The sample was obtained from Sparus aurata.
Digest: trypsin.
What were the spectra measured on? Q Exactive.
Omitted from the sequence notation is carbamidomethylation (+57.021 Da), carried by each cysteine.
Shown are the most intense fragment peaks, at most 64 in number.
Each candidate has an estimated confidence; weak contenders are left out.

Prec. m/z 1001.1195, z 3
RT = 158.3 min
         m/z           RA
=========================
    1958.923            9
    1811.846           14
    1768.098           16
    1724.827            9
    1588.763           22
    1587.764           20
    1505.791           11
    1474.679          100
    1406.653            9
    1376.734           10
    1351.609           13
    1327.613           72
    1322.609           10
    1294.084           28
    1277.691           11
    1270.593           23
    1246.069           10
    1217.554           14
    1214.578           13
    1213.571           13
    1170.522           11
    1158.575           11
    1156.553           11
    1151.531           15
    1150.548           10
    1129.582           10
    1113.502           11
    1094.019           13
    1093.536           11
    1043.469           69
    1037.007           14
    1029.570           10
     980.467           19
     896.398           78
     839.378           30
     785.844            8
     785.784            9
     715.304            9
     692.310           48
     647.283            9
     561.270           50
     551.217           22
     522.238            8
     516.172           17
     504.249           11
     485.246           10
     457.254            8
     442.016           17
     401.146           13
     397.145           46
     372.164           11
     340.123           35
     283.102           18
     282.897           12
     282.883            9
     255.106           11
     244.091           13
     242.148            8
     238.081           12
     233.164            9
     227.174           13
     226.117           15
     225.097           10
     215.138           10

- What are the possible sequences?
  EGGGGGPGMDDIFSHIFGGGLFGFMGGQGSR (confidence 0.99)

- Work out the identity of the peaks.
  1474.679 y15 | 896.398 y9 | 1327.613 y14 | 1043.469 y10 | 561.270 y6 | 692.310 y7 | 397.145 b6-H2O | 340.123 b5-H2O | 839.378 y8 | 1294.084 y25(2+) | 1270.593 y13 | 1588.763 y16 13C | 551.217 b8-H2O | 1587.764 y16 | 283.102 b4-H2O | 516.172 internal PGMDD | 1151.531 y22(2+) | 1811.846 y18 | 401.146 internal PGMD | 244.091 b3 | 1214.578 y12 13C | 1213.571 y12 | 1094.019 y21(2+) | 1156.553 y11 | 372.164 internal FSH | 504.249 y5 | 1322.609 y26(2+) | 225.097 internal SH | 485.246 internal IFSH | 1958.923 y19 | 1724.827 y17 | 522.238 y10(2+)

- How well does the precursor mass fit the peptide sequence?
  The calculated m/z equals 1001.1167; accordingly, the error equals +2.8 ppm.

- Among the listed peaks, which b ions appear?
  b3.

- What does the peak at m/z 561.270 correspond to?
  The annotation at m/z 561.270 is y6, which stands for the last 6 residues (GGQGSR), charge 1+.

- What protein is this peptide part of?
  DnaJ homolog subfamily A member 2 (DNAJA2, A0A671TQJ4), residues 76 to 106.